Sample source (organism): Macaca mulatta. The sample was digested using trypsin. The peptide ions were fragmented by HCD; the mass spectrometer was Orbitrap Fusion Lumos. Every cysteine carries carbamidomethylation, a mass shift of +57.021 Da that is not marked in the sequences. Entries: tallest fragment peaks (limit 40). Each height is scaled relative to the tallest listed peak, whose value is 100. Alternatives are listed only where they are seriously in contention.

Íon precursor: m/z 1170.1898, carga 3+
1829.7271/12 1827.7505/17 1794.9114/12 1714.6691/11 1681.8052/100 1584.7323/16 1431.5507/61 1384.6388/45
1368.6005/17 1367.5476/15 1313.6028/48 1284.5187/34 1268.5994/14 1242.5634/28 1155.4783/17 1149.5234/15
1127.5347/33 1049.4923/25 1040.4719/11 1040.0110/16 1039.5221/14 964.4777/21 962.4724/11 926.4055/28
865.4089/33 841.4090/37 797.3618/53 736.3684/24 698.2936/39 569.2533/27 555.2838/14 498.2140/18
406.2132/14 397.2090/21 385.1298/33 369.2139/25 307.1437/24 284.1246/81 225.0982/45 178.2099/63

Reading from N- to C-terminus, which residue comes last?
K, lysine.

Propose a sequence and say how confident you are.
SHCLAEVENDEM[Oxidation]PADLPSLAADYVESKDVCK, probability 0.99

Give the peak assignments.
m/z 225.0982: b2
m/z 284.1246: int PAD
m/z 307.1437: y2
m/z 369.2139: int PSLA
m/z 385.1298: b3
m/z 397.2090: int PADL
m/z 406.2132: y3
m/z 498.2140: b4
m/z 569.2533: b5
m/z 698.2936: b6
m/z 736.3684: y6
m/z 797.3618: b7
m/z 841.4090: y15++
m/z 865.4089: y7
m/z 926.4055: b8
m/z 964.4777: y8
m/z 1127.5347: y9
m/z 1155.4783: b10
m/z 1242.5634: y10
m/z 1284.5187: b11
m/z 1313.6028: y11
m/z 1367.5476: b12-CH4SO
m/z 1384.6388: y12
m/z 1431.5507: b12
m/z 1681.8052: y15
m/z 1714.6691: b15
m/z 1794.9114: y16
m/z 1827.7505: b16

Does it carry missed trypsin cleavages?
1, on the C-terminal side of K27.

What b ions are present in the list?
b2, b3, b4, b5, b6, b7, b8, b10, b11, b12, b15 and b16.

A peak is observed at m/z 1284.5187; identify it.
At m/z 1284.5187 the ion is b11, which denotes the first 11 residues (SHCLAEVENDE), charge 1+.